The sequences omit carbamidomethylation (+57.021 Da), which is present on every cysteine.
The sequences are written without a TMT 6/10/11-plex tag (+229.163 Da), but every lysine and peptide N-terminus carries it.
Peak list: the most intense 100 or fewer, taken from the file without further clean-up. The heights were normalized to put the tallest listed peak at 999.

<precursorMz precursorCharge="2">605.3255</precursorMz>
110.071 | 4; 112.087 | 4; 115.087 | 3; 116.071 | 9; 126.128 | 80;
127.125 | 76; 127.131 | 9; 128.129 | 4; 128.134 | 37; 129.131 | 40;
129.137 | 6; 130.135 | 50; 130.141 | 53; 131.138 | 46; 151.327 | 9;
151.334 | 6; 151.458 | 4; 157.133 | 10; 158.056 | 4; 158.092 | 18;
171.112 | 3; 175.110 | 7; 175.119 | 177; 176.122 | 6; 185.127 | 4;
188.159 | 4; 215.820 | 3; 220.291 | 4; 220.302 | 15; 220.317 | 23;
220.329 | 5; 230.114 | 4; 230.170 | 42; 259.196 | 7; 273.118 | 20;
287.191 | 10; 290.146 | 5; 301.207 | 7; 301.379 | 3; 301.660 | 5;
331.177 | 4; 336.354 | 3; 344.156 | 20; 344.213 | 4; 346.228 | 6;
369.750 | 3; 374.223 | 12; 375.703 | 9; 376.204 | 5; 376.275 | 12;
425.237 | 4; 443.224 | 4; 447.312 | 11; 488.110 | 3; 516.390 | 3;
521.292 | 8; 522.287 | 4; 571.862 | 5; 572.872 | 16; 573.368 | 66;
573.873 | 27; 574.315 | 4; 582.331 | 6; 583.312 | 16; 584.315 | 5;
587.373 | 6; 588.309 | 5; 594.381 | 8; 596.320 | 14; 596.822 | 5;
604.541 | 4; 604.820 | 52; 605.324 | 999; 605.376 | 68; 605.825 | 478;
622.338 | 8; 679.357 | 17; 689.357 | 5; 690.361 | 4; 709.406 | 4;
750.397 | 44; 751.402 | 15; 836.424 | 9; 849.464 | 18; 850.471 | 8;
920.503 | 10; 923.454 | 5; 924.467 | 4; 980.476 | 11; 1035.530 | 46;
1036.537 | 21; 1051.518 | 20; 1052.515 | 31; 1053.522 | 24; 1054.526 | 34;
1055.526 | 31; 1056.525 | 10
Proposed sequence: GSFTGAVADR
Estimated confidence: 0.99
Mods: only the fixed ones; Error: +1.0 ppm; Explained intensity: 79%; Bonds covered: 9 of 9; Protein's organism: Oceanidesulfovibrio marinus
Peaks accounted for:
175.119,y1
290.146,y2
588.309,y6
689.357,y7
836.424,y8
923.454,y9
287.191,b1
374.223,b2
521.292,b3
622.338,b4
679.357,b5
750.397,b6
849.464,b7
920.503,b8
1035.530,b9
158.092,y1-NH3
273.118,y2-NH3
344.156,y3-NH3
443.224,y4-NH3
259.196,a1
346.228,a2
596.320,prec-H2O 2+
605.324,prec 2+
171.112,AV internal
230.114,TGA internal
112.087,imm(R-NH3)
230.170,intact tag
126.128,tag reporter
127.125,tag reporter
127.131,tag reporter
128.129,tag reporter
128.134,tag reporter
129.131,tag reporter
129.137,tag reporter
130.135,tag reporter
130.141,tag reporter
131.138,tag reporter
176.122,y1 13C
596.822,prec-H2O 2+ 13C
605.825,prec 2+ 13C
690.361,y7 13C
751.402,b6 13C
850.471,b7 13C
1036.537,b9 13C

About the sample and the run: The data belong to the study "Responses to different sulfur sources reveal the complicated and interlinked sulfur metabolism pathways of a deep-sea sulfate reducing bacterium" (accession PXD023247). Species: Oceanidesulfovibrio marinus. Sample details: run type: fraction series; strain: CS1; material: cells. Protease used: trypsin. The spectra come from Q Exactive Plus, and fragmentation was by HCD.